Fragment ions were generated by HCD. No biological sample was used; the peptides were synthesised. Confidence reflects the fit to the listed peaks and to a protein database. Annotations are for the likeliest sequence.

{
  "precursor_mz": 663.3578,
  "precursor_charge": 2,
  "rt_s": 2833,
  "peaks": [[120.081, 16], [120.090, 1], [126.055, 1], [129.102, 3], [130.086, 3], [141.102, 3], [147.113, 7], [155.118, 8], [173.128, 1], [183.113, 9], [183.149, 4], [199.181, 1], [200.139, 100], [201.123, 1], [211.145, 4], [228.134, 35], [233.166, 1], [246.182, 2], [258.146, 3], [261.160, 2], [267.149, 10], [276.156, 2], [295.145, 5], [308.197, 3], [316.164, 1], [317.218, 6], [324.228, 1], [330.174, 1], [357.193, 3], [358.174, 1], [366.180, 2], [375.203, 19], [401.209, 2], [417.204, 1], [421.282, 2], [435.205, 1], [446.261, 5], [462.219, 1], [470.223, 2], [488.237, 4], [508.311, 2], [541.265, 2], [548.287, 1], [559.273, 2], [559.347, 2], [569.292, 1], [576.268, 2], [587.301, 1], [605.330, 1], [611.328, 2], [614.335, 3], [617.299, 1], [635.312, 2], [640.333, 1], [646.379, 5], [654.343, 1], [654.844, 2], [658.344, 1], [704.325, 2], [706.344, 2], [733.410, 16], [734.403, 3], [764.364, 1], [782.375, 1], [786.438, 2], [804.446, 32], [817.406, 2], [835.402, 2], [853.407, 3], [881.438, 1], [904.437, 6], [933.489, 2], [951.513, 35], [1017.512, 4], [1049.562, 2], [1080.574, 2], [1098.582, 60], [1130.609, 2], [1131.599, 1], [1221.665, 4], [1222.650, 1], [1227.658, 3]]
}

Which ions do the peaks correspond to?
y1 (147.11); y2 (246.18); y3 (317.22); y4 (446.26); y5 (559.35); y6 (646.38); y7 (733.41); y8 (804.45); y9 (951.51); y10 (1098.58); b2 (228.13); b3 (375.20); y1-H2O (129.10); y1-NH3 (130.09); y8-H2O (786.44); y10-H2O (1080.57); b3-H2O (357.19); b3-NH3 (358.17); a2 (200.14); parent-NH3++ (654.84); int SL-CO (173.13); int SL-H2O (183.11); int SL (201.12); int IF-CO (233.17); int IF (261.16); int FF-CO (267.15); int FF (295.15); int FFA (366.18); imm(F) (120.08)

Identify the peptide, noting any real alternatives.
{"NIFFASSLEAVK": "high"}

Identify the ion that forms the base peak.
Peak at m/z 200.139, assigned a2: the first 2 residues (NI), charge 1+, minus CO.

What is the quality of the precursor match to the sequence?
Against the calculated m/z of 663.3586, the error is -1.2 ppm.